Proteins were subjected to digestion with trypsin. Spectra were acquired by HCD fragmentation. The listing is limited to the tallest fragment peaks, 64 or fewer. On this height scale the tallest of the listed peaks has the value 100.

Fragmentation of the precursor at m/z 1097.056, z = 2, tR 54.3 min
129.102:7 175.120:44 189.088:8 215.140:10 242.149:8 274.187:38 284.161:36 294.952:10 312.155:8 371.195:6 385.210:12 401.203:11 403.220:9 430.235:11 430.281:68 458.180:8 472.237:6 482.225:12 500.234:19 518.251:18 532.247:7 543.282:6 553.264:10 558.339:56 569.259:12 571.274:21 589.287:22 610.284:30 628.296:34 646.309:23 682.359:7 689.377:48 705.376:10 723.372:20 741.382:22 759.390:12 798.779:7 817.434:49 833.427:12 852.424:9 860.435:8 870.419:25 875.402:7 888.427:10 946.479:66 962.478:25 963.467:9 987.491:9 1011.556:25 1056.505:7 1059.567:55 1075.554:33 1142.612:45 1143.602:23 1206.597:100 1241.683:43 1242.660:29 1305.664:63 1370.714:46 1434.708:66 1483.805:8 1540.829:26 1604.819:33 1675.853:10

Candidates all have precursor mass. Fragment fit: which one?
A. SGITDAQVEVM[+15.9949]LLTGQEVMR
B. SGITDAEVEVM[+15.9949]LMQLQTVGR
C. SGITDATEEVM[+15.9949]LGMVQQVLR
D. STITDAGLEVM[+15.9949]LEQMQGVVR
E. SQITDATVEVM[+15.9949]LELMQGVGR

Option D, STITDAGLEVM[+15.9949]LEQMQGVVR.

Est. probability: 0.99
Assigned peaks:
- y1, 175.12
- b2, 189.09
- int(TI), 215.14
- int(AGL), 242.15
- y2, 274.19
- b3-H2O, 284.16
- int(LEQ), 371.20
- b4-H2O, 385.21
- int(ITDA), 401.20
- b4, 403.22
- y4, 430.28
- b5-H2O, 500.23
- b5, 518.25
- y5, 558.34
- b6-H2O, 571.27
- b6, 589.29
- b7-H2O, 628.30
- b7, 646.31
- y6, 689.38
- b8-H2O, 741.38
- b8, 759.39
- y7, 817.43
- a9, 860.44
- b9-H2O, 870.42
- b9, 888.43
- y8, 946.48
- b10, 987.49
- y9, 1059.57
- y10, 1206.60
- y11, 1305.66
- y12-CH4SO, 1370.71
- y12, 1434.71
- y13-CH4SO, 1483.81
- y14-CH4SO, 1540.83
- y14, 1604.82
- y15, 1675.85